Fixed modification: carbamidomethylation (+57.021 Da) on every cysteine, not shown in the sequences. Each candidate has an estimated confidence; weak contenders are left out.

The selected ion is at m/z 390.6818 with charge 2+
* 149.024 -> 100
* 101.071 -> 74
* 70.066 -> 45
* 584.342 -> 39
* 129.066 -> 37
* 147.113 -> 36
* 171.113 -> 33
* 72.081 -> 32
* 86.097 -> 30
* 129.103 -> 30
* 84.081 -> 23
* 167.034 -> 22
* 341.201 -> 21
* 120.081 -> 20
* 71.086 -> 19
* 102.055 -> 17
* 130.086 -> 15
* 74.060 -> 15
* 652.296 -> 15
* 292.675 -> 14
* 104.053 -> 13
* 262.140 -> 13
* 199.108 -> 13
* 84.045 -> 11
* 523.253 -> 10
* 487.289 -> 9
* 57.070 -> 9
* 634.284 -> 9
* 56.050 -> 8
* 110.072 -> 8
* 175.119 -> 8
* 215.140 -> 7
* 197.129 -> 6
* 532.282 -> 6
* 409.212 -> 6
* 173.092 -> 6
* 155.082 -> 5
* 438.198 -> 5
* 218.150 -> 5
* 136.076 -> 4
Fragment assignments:
147.11  y1 +K
262.14  y2 +D
409.21  y3 +F
523.25  y4 +N
652.30  y5 +E
129.07  b2 +GA
129.10  y1-H2O
130.09  y1-NH3
634.28  y5-H2O
101.07  a2
84.05  immonium E-H2O
84.08  immonium K-NH3
102.06  immonium E
120.08  immonium F
Leading candidate: GAENFDK (99%)
PTMs: none
Molecular formula: C33H49N9O13
Error: +5.2 ppm
Explained intensity: 40%
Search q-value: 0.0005
Taxon: Mus musculus
Measured neutral mass: 779.349 Da
Residues whose order the peaks leave open: G1-A2

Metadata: Derived from Mus musculus. The study tests a simple gas-curtain device (NanoBlow) that keeps contaminant ions out of the mass spectrometer inlet during nanoLC-MS. A mouse brain tryptic digest was injected repeatedly at two peptide loads to follow contaminant build-up and peptide identifications over many injections. The sample: material: brain tryptic digest; dose: 100 ng peptide injected. The peptides result from digestion with trypsin. Instrument: Q Exactive, HCD.